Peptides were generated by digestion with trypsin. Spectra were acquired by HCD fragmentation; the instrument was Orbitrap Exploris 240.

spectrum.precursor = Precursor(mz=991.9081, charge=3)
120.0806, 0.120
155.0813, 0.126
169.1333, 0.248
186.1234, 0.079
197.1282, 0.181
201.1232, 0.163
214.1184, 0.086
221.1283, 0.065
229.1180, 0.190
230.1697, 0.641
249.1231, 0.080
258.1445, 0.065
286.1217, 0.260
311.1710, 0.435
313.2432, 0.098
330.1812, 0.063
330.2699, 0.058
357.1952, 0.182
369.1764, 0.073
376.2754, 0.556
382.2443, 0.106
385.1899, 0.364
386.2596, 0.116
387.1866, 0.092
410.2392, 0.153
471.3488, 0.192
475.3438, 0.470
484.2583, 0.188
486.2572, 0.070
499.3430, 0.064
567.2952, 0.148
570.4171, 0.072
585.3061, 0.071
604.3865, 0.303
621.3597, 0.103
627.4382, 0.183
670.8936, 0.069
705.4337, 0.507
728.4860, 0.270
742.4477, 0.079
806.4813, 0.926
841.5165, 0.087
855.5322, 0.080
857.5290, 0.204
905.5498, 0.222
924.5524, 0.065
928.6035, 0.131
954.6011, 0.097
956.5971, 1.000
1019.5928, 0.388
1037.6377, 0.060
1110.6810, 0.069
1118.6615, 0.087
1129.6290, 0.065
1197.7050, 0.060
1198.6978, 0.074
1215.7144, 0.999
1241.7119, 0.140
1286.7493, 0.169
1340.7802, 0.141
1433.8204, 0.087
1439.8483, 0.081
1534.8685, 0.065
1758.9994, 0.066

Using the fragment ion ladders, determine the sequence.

Converting the precursor at m/z 991.9081 (3+) to neutral mass gives 2972.702 Da.

y ladder from the C-terminus, baseline water + proton = 19.018:
y1 376.2754: +357.2576 = K(+229.16)
y2 475.3438: +99.0684 = V
y3 604.3865: +129.0427 = E
y4 705.4337: +101.0472 = T
y5 806.4813: +101.0476 = T
y6 905.5498: +99.0685 = V
y7 1019.5928: +114.0430 = N
y8 1118.6615: +99.0687 = V
y9 1215.7144: +97.0529 = P
y10 1286.7493: +71.0349 = A
y11 1433.8204: +147.0711 = F
y12 1534.8685: +101.0481 = T
Between the last y ion and the whole peptide (MH+): 1438.84 = an unread stretch

b ladder, starting at 1.007 for a proton, read from the N-terminus:
b2 229.1180: +228.1107 = a gap (could be D + L/I, or E + V, or M + P, in either order)
b4 387.1866: +158.0686 = a gap (could be A + S, or G + T, in either order)
b5 486.2572: +99.0706 = V
b7 956.5971: +470.3399 = a gap (could be K(+229.16) + L/I, in either order)
b9 1110.6810: +154.0839 = a gap (could be G + P, in either order)
b10 1241.7119: +131.0309 = M
b11 1340.7802: +99.0683 = V
b12 1439.8483: +99.0681 = V
b? 1758.9994: +319.1511 = a gap (could be R + Y, in either order)

That gives <228.1107><158.0686>V<470.3399><154.0839>MVVTFAPVNVTTEVK[+229.1629]; these steps do not settle the rest.

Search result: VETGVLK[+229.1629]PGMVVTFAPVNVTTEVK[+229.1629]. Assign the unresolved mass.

228.1107 = VE (calculated 228.111)
158.0686 = TG (calculated 158.069)
470.3399 = LK[+229.1629] (calculated 470.342)
154.0839 = PG (calculated 154.074)
The peptide's calculated mass is 2972.703 Da.

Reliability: 0.99
Peak labels: b7 (956.5971); y9 (1215.7144); y5 (806.4813); intact tag (230.1697); y1 (376.2754); y4 (705.4337); y2 (475.3438); PVN internal (311.1710); y7 (1019.5928); PGMV internal (385.1899); y3 (604.3865); PGM internal (286.1217); PV-28 internal (169.1333); y6 (905.5498); LK[+229.1629] internal (471.3488); b2 (229.1180); PGMVV internal (484.2583); GVLK[+229.1629] internal (627.4382); PV internal (197.1282); y10 (1286.7493); a2 (201.1232); PVNV internal (410.2392); b11 (1340.7802); b10 (1241.7119); a7 (928.6035); PG internal (155.0813); immonium F (120.0806); b10^2+ (621.3597); b4 (387.1866); y11 (1433.8204); y8 (1118.6615); VN internal (214.1184); b12 (1439.8483); TF internal (249.1231); VN-28 internal (186.1234); y9-17 (1198.6978); b4-18 (369.1764); VLK[+229.1629] internal (570.4171); PGMVVT internal (585.3061); b5 (486.2572); b9 (1110.6810); b11^2+ (670.8936); b15 (1758.9994); TF-28 internal (221.1283); TGV internal (258.1445); y12 (1534.8685); y9-18 (1197.7050)